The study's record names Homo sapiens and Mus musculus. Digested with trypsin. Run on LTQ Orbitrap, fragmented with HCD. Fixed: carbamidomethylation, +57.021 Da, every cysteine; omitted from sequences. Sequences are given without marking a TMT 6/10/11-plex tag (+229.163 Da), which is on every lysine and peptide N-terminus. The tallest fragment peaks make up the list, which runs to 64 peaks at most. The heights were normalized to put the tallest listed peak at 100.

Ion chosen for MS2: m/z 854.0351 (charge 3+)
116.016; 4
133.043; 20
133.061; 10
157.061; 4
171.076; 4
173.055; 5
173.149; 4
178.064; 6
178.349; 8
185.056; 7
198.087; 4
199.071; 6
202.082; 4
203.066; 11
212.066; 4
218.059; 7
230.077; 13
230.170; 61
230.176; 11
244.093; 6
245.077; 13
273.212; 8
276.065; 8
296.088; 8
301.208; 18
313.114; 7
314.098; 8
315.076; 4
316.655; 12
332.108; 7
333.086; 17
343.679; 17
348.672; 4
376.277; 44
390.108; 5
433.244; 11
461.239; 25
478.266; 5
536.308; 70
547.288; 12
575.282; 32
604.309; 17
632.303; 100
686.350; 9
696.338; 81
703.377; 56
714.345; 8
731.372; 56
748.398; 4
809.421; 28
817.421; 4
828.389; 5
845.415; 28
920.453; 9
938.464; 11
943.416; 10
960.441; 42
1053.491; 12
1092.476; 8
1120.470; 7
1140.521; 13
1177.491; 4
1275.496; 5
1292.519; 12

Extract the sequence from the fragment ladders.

Charge 3+ and m/z 854.0351 put the neutral mass of the precursor at 2559.083 Da.

y series, read from the C-terminus, starting from water plus a proton (19.018):
y1 376.277: +357.259 = K(+229.16)
y2 536.308: +160.031 = C(+57.02)
y3 696.338: +160.030 = C(+57.02)
y4 809.421: +113.083 = L/I
y5 938.464: +129.043 = E
y6 1053.491: +115.027 = D
y7 1140.521: +87.030 = S
From the final y ion to the full peptide (MH+): 1419.57 = a gap, not read here

b ladder (N-terminus first), start = proton (1.007):
b1 301.208: +300.201 = A with the terminal +229.16
b2 461.239: +160.031 = C(+57.02)
b3 575.282: +114.043 = N
b4 632.303: +57.021 = G
b5 731.372: +99.069 = V
b6 845.415: +114.043 = N
b7 960.441: +115.026 = D
b8 1120.470: +160.029 = C(+57.02)
b9 1177.491: +57.021 = G
b10 1292.519: +115.028 = D

Across the two ladders, b 1292.519 to the complement of y 1140.521: 128.06 = Q

Calculated mass 2559.086 Da; matched peptide ACNGVNDCGDQSDELCCK. The mass differences alone cannot distinguish L from I.

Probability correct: 0.99
Matched peaks: b(4) (632.30) | y(3) (696.34) | y(2) (536.31) | tag ion (230.17) | b(5) (731.37) | a(5) (703.38) | y(1) (376.28) | b(7) (960.44) | b(3) (575.28) | y(4) (809.42) | b(6) (845.42) | b(2) (461.24) | imm. C(cam) (133.04) | b(1) (301.21) | internal DCG (333.09) | a(4) (604.31) | y(7) (1140.52) | internal DE (245.08) | internal ND (230.08) | b(10) (1292.52) | a(3) (547.29) | y(6) (1053.49) | a(2) (433.24) | internal SD (203.07) | y(5) (938.46) | b(7)-17 (943.42) | y(5)-18 (920.45) | a(1) (273.21) | internal DC (276.07) | internal SDE-18 (314.10) | b(5)-17 (714.35) | a(8) (1092.48) | internal SD-18 (185.06) | internal SDE (332.11) | internal CG (218.06) | b(8) (1120.47) | internal DQ (244.09) | internal NDC (390.11) | internal GD (173.06) | b(10)-17 (1275.50) | b(6)-17 (828.39) | y(3)(2+) (348.67) | a(6) (817.42) | internal ND-28 (202.08) | b(9) (1177.49)